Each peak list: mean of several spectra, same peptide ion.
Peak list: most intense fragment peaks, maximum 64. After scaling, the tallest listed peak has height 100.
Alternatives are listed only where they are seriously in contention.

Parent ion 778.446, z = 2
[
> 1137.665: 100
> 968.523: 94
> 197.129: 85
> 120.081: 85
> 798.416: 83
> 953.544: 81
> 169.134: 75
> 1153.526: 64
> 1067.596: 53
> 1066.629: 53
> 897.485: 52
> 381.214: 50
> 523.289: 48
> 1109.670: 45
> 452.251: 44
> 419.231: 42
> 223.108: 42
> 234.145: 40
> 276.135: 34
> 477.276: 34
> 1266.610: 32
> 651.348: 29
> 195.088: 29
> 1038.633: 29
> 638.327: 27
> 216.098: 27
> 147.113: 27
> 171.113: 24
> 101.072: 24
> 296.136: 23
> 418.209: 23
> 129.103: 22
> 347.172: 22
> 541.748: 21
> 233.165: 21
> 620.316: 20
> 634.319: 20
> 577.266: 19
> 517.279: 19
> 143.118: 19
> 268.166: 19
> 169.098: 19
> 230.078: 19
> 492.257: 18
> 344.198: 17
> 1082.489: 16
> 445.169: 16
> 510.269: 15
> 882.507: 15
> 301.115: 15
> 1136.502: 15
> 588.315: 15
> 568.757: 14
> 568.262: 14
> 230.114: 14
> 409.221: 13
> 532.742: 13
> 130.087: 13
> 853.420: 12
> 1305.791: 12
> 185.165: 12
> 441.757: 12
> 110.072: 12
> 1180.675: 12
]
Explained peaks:
| m/z | ion |
|---|---|
| 223.11 | y(2) |
| 419.23 | y(4) |
| 882.51 | b(7) |
| 441.76 | b(7)^2 |
| 953.54 | b(8) |
| 477.28 | b(8)^2 |
| 1066.63 | b(9) |
| 1137.67 | b(10) |
| 510.27 | b(4)-17 |
| 638.33 | b(5)-18 |
| 101.07 | a(1) |
| 1038.63 | a(9) |
| 1109.67 | a(10) |
| 268.17 | int. APV |
| 344.20 | int. PVF |
| 120.08 | imm F |
Likeliest peptide: QLREELLAIAPVFG [probable, 90%]
Mods: none
Chemical formula: C72H118N18O20
Monoisotopic mass: 1554.8770 Da
Protein match: Stringent starvation protein A (sspA, P0ACA3)
Residues: 131-144
Organism: Escherichia coli

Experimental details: In terms of species, the sample is from Escherichia coli. Fragmentation was carried out by HCD.